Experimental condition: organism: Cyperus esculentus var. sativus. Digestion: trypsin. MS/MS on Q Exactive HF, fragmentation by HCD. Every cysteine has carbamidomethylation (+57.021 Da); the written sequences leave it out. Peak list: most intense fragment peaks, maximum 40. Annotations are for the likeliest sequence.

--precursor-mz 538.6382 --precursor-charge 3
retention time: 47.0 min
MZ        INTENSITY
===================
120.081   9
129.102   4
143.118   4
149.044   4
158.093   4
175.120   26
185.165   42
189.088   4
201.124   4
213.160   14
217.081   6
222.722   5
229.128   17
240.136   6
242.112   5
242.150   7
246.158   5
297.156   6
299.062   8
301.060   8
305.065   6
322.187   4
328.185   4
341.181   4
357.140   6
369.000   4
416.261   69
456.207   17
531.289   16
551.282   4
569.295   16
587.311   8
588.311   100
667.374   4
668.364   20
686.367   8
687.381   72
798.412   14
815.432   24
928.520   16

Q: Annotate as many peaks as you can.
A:
y1 175.120
y2 246.158
y4 416.261
y5 531.289
y6 588.311
y7 687.381
y8 815.432
y9 928.520
b2 213.160
b3 328.185
b6 587.311
b7 686.367
y1-NH3 158.093
y2-NH3 229.128
y8-NH3 798.412
b6-H2O 569.295
b7-H2O 668.364
a2 185.165
int N(+0.98)T-CO 189.088
int TV 201.124
int N(+0.98)T 217.081
int LQ 242.150

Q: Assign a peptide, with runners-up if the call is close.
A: IVN(+0.98)TGTVLQVGDGIAR
ID confidence: confident, 98%

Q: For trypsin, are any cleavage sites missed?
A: Zero missed sites.